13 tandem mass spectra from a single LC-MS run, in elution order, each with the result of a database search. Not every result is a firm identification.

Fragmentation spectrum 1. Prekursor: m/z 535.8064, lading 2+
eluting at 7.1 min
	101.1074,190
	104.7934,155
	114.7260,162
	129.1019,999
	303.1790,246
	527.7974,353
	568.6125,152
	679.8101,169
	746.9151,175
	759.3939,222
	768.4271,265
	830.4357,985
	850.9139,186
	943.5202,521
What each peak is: 768.4271 -> b7, 303.1790 -> y2, 101.1074 -> a1
Shortlist:
#1 KLGRPTDQR	50%
#2 something else	50%
Measured neutral mass: 1069.598 Da

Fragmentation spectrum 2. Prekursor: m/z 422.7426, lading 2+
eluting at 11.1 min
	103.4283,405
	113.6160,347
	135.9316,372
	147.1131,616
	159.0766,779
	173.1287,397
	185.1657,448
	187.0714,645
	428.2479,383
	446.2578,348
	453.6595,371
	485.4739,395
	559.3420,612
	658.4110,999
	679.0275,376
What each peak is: 658.4110 -> y6, 159.0766 -> a2, 187.0714 -> b2, 147.1131 -> y1, 559.3420 -> y5, 428.2479 -> y4-H2O, 446.2578 -> y4
Shortlist:
#1 GEVLEVAK	90%
PTMs: none; Measured neutral mass: 843.471 Da

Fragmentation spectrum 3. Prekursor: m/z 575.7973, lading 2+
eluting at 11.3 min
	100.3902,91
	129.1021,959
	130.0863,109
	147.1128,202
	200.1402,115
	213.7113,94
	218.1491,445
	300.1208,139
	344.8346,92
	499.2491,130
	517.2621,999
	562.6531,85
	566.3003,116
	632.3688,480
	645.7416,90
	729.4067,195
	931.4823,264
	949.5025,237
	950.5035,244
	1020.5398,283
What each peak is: nothing assigned
Shortlist: unassigned
Measured neutral mass: 1149.580 Da

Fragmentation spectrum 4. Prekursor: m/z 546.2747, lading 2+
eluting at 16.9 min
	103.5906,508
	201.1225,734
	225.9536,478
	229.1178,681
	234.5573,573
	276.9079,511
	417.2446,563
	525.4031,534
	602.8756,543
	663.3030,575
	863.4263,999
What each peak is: 863.4263 -> y9, 201.1225 -> a2, 229.1178 -> b2, 663.3030 -> y7, 417.2446 -> y5
Shortlist:
#1 VESIMDGVGGK	75%
#2 something else	25%
Measured neutral mass: 1090.535 Da

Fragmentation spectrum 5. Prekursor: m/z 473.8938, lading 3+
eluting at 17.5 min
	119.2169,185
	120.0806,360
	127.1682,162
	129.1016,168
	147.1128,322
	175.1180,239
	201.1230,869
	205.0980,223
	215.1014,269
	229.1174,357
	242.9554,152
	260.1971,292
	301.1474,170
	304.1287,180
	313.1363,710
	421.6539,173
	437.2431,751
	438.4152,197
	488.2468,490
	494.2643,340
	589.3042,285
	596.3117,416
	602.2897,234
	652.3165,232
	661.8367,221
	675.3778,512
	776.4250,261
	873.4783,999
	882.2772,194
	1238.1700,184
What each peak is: nothing assigned
Shortlist: none found
Measured neutral mass: 1418.660 Da

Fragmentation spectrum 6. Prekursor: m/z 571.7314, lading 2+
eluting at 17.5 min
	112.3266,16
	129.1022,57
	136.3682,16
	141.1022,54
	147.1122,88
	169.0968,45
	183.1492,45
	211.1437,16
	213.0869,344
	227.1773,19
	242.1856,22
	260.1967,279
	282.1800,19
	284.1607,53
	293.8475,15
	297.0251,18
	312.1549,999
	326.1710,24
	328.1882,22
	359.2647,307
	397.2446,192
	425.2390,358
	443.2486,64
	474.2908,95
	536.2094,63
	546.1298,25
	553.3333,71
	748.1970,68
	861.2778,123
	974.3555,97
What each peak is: nothing assigned
Shortlist: no peptide assigned
Measured neutral mass: 1141.448 Da

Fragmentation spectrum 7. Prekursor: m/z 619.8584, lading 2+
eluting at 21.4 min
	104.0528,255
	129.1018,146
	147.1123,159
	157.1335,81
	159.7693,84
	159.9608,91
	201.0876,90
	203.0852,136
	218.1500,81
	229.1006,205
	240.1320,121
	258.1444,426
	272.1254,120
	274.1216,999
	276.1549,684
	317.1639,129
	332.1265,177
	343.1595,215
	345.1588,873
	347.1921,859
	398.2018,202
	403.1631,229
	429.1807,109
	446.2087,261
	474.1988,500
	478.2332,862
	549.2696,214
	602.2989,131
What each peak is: nothing assigned
Shortlist: unidentified
Measured neutral mass: 1237.702 Da

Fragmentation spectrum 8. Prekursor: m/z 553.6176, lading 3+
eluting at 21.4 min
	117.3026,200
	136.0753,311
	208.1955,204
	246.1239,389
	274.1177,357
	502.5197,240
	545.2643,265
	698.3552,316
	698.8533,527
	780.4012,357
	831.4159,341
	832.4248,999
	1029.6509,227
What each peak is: 832.4248 -> y7, 780.4012 -> y14++, 545.2643 -> y10++
Shortlist:
#1 VIVEEAADSQENKAR	60%
#2 something else	40%
Measured neutral mass: 1657.831 Da

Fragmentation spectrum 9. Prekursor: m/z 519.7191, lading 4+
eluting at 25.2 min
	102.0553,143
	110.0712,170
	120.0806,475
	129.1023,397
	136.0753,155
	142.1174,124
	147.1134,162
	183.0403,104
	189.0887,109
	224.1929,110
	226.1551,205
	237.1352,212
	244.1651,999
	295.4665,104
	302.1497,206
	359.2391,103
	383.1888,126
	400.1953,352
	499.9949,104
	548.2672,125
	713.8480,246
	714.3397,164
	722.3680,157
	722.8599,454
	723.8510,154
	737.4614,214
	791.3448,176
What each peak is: nothing assigned
Shortlist: not identified
Measured neutral mass: 2074.847 Da

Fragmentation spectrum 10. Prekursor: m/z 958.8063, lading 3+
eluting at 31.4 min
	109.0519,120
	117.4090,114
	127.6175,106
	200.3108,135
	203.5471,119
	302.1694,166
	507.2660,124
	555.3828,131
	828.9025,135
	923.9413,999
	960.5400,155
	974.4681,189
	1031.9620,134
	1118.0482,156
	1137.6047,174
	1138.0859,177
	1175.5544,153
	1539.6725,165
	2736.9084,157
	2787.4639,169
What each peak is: nothing assigned
Shortlist: not identified
Measured neutral mass: 2873.397 Da

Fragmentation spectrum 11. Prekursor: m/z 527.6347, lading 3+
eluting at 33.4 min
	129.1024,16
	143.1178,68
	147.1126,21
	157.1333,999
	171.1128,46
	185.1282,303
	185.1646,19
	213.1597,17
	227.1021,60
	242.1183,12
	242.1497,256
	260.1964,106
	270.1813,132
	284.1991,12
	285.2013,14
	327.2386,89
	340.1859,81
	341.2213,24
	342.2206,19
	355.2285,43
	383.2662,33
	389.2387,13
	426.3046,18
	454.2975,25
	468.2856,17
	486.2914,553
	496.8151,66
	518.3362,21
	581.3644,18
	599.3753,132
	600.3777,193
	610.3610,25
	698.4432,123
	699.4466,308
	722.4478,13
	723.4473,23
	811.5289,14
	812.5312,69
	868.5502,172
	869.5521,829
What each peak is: 699.4466 -> y6, 242.1497 -> b2, 600.3777 -> y5, 812.5312 -> y7, 341.2213 -> y6-H2O++, 147.1126 -> y1, 129.1024 -> y1-H2O
Shortlist:
#1 LQDPLSDLVKIDPK	75%
#2 something else	25%
Measured neutral mass: 1579.882 Da

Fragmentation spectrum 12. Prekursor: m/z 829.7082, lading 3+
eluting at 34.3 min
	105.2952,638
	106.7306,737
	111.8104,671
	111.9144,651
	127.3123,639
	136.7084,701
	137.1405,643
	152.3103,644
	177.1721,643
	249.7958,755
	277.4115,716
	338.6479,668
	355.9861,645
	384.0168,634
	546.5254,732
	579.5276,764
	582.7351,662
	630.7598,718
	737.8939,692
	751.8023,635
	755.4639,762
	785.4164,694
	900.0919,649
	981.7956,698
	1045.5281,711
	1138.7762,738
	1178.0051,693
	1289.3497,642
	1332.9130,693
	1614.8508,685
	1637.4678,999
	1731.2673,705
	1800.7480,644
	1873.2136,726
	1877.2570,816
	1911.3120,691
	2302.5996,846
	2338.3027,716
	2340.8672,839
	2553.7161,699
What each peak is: nothing assigned
Shortlist: no confident match
Measured neutral mass: 2486.103 Da

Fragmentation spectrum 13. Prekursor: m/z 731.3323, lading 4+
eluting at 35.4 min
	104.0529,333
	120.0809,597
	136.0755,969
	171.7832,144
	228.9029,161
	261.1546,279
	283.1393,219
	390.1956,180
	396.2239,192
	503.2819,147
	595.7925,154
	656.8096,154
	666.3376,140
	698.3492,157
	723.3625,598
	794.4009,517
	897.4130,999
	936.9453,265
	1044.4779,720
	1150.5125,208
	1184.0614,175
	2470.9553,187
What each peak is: nothing assigned
Shortlist: unidentified
Measured neutral mass: 2921.300 Da
Several fragments fit a peptide of similar m/z: SAYPGQITSNMFCAGYLEGGK/3 at m/z 732.00, with 261.1546 -> y3, 390.1956 -> y4, 503.2819 -> y5, 723.3625 -> y7, 794.4009 -> y8, 897.4130 -> y9, 1044.4779 -> y10, 1150.5125 -> b11

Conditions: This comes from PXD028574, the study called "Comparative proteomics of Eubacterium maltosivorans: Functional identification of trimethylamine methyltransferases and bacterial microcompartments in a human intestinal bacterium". The origin of the sample is Eubacterium maltosivorans. The enzyme used for digestion was trypsin. The spectra come from Orbitrap Exploris 480, and fragmentation was by HCD.